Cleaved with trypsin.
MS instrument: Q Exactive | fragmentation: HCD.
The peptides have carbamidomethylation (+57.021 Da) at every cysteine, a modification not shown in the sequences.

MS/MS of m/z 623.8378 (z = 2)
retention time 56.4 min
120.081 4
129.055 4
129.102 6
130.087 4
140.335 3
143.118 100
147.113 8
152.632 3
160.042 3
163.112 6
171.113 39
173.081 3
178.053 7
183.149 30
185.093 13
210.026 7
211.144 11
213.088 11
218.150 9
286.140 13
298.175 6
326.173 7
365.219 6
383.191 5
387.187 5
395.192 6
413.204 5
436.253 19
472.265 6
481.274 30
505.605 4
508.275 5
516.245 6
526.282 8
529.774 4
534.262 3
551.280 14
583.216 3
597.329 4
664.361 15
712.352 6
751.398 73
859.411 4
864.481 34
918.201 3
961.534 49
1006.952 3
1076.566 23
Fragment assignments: 120.081 Imm-F; 129.102 y1-H2O; 130.087 y1-NH3; 143.118 a2; 147.113 y1; 171.113 b2; 183.149 int. PL-CO; 185.093 int. DP-CO; 211.144 int. PL; 213.088 int. DP; 218.150 y2; 286.140 b3; 298.175 int. PLS; 326.173 int. IDP; 365.219 y3; 383.191 b4; 387.187 int. SLDA; 413.204 int. DPLS; 436.253 y4; 472.265 y9-H2O++; 481.274 y9++; 529.774 y10-H2O++; 534.262 y5-NH3; 551.280 y5; 664.361 y6; 751.398 y7; 864.481 y8; 961.534 y9; 1076.566 y10
Peptide call: GIDPLSLDAFAK, 0.99
Modifications: none
Precursor error: +0.4 ppm
Bonds covered: 10 of 11